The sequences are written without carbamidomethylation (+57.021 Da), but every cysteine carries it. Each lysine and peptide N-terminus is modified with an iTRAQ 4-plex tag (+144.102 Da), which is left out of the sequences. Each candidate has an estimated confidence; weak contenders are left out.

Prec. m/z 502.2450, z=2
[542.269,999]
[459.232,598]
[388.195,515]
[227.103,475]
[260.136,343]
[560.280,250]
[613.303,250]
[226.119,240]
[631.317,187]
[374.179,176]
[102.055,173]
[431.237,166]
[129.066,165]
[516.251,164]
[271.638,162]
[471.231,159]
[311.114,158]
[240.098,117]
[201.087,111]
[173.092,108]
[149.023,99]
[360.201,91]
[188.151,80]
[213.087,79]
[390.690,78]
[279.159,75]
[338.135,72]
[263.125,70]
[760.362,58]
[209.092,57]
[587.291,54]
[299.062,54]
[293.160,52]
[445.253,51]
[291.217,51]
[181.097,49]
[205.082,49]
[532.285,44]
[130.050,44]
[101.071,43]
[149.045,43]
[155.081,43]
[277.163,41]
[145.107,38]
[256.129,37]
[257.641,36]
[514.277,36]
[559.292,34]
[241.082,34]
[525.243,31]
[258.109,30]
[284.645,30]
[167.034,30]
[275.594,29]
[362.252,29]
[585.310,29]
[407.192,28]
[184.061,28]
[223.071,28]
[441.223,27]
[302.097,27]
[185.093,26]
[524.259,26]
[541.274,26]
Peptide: DQATAEQP - very high, 98%
Molecular formula: C38[13C]3H66N11[15N]O17; Taxon: Homo sapiens; Precursor neutral mass: 1002.475 Da
Interpreted peaks:
542.269  b4-H2O
459.232  b3
388.195  b2
227.103  y2-NH3
260.136  b1
560.280  b4
613.303  b5-H2O
226.119  y2-H2O
631.317  b5
102.055  immonium E
431.237  a3
240.098  internal EQ-H2O
201.087  internal AE
173.092  internal AT
360.201  a2
760.362  b6
532.285  a4
101.071  immonium Q
155.081  internal AT-H2O
258.109  internal EQ
441.223  b3-H2O

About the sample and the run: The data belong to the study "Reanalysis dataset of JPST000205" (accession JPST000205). Sample species: Homo sapiens. Quantitative proteomics comparing a metastatic clone of the colorectal cancer cell line HCT116 with its non-metastatic parent clone. Samples were iTRAQ 4-plex labelled (metastatic: 116/117. Proteolytic enzyme: trypsin. These spectra were measured on LTQ Orbitrap Velos.